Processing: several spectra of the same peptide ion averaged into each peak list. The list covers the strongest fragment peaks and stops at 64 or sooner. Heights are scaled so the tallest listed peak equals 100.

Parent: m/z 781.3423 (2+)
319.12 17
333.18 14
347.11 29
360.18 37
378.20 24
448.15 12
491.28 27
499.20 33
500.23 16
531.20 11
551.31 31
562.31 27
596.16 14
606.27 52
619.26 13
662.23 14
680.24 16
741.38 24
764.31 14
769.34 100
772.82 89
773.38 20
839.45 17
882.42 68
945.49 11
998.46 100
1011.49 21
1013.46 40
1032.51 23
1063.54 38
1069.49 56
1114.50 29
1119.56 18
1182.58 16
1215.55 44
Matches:
#1 WC(+57.02)TTMLYSADGTR (99%)
Formula: C66H100N18O22S2 | Calculated mass: 1560.6701 Da | Intensity explained: 48%
Explained peaks:
mz,ion
769.34,y7
772.82,precursor-17(2+)
882.42,y8
606.27,y6
1215.55,y11
1013.46,y9
347.11,b2
1114.50,y10
319.12,a2
680.24,b5
333.18,y3
662.23,b5-18
448.15,b3
531.20,b4-18

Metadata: The sample originates from Zea mays. Fragmentation type: CID.